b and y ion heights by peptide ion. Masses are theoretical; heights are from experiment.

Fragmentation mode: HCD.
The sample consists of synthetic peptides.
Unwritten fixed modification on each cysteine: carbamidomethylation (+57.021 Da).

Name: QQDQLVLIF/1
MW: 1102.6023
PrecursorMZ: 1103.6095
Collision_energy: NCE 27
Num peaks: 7
257.1244 264 b_2
372.1514 521 b_3
500.2100 452 b_4
613.2940 755 b_5
712.3624 999 b_6
825.4465 944 b_7
938.5306 536 b_8

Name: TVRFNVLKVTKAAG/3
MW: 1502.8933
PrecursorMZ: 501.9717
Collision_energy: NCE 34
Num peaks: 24
147.0764 290 y_2
201.1234 151 b_2
218.1135 27 y_3
309.6715 160 b_5 2+
337.7134 138 y_7 2+
346.2085 229 y_4
357.2245 53 b_3
359.2057 85 b_6 2+
394.2554 38 y_8 2+
447.2562 380 y_5
529.3295 212 b_9 2+
546.3246 381 y_6
579.8533 86 b_10 2+
618.3358 857 b_5
643.9008 115 b_11 2+
652.3959 31 y_12 2+
674.4196 527 y_7
679.4194 194 b_12 2+
701.9301 29 y_13 2+
717.4042 999 b_6
787.5036 105 y_8
830.4883 665 b_7
958.5833 106 b_8
1057.6517 31 b_9

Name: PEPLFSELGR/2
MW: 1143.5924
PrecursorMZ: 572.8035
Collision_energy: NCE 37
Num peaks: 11
175.1190 244 y_1
227.1026 495 b_2
232.1404 62 y_2
345.2245 140 y_3
459.7558 115 y_8 2+
474.2671 92 y_4
561.2991 388 y_5
708.3675 864 y_6
821.4516 306 y_7
918.5043 999 y_8
1047.5470 49 y_9

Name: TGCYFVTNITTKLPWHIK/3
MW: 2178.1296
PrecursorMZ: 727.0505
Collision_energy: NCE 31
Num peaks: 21
147.1128 199 y_1
159.0764 347 b_2
260.1969 228 y_2
319.1071 766 b_3
397.2558 192 y_3
461.2871 47 y_7 2+
482.1704 66 b_4
562.3348 67 y_9 2+
583.3351 186 y_4
618.8768 79 y_10 2+
675.8983 80 y_11 2+
680.3879 704 y_5
726.4221 573 y_12 2+
775.9563 497 y_13 2+
793.4719 365 y_6
849.4905 999 y_14 2+
931.0222 742 y_15 2+
1011.0375 185 y_16 2+
1022.6146 168 y_8
1039.5482 227 y_17 2+
1123.6622 417 y_9

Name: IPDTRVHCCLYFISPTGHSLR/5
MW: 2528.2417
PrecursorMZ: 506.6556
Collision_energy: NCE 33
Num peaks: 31
175.1190 87 y_1
211.1441 53 b_2
256.4768 37 y_7 3+
256.6506 65 y_4 2+
285.1613 71 y_5 2+
288.2030 43 y_2
326.1711 32 b_3
335.6852 145 y_6 2+
375.2350 132 y_3
380.5077 54 b_9 3+
384.2116 999 y_7 2+
410.2272 30 b_7 2+
427.7276 799 y_8 2+
484.2696 120 y_9 2+
490.2426 78 b_8 2+
512.2939 123 y_4
557.8038 88 y_10 2+
569.3154 385 y_5
570.2579 742 b_9 2+
583.3198 36 b_5
626.7999 394 b_10 2+
639.3355 40 y_11 2+
670.3631 394 y_6
708.3315 236 b_11 2+
735.3666 27 y_18 3+
767.4158 442 y_7
781.8658 89 b_12 2+
819.4471 51 b_7
838.4078 18 b_13 2+
854.4479 354 y_8
967.5320 50 y_9

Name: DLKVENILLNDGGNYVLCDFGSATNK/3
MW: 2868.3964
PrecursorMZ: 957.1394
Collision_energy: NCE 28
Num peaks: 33
147.1128 62 y_1
229.1183 40 b_2
261.1557 132 y_2
357.2133 82 b_3
362.2034 195 y_3
433.2405 160 y_4
456.2816 94 b_4
500.2137 77 y_9 2+
519.8134 27 b_9 2+
520.2725 126 y_5
556.7557 78 y_10 2+
577.2940 334 y_6
585.3243 135 b_5
699.3672 81 b_6
724.3624 305 y_7
748.3912 38 b_14 2+
812.4512 392 b_7
829.9229 278 b_15 2+
839.3893 363 y_8
879.4570 61 b_16 2+
916.3994 117 y_17 2+
925.5353 346 b_8
972.9415 65 y_18 2+
999.4200 721 y_9
1038.6194 210 b_9
1112.5040 999 y_10
1152.6624 87 b_10
1211.5725 313 y_11
1324.7107 36 b_12
1374.6359 86 y_12
1381.7322 34 b_13
1495.7751 51 b_14
1545.7002 43 y_14

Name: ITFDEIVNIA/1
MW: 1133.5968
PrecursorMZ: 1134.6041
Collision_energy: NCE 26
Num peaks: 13
203.1390 11 y_2
215.1390 61 b_2
317.1819 22 y_3
362.2074 20 b_3
416.2504 19 y_4
477.2344 179 b_4
529.3344 14 y_5
606.2770 999 b_5
719.3610 615 b_6
773.4039 58 y_7
818.4294 359 b_7
932.4724 654 b_8
1045.5564 709 b_9

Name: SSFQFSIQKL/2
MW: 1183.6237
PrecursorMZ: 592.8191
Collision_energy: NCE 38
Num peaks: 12
132.1019 69 y_1
175.0713 293 b_2
260.1969 999 y_2
322.1397 91 b_3
388.2554 326 y_3
450.1983 113 b_4
501.3395 131 y_4
588.3715 344 y_5
597.2667 34 b_5
735.4399 391 y_6
863.4985 110 y_7
1010.5670 63 y_8

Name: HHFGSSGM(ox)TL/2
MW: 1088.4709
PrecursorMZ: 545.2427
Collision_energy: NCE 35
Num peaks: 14
132.1019 267 y_1
233.1496 677 y_2
275.1251 999 b_2
283.6271 63 b_5 2+
327.1432 72 b_6 2+
355.6539 364 b_7 2+
422.1935 168 b_3
429.1716 317 b_8 2+
479.2150 97 b_4
479.6954 60 b_9 2+
566.2470 85 b_5
653.2791 95 b_6
710.3005 944 b_7
857.3359 362 b_8

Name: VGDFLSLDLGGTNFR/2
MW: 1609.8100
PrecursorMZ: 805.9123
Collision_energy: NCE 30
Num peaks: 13
175.1190 126 y_1
272.1241 328 b_3
419.1925 152 b_4
532.2766 128 b_5
594.2994 117 y_5
619.3086 48 b_6
651.3209 508 y_6
764.4050 345 y_7
847.4196 60 b_8
879.4319 593 y_8
992.5160 355 y_9
1079.5480 999 y_10
1192.6321 298 y_11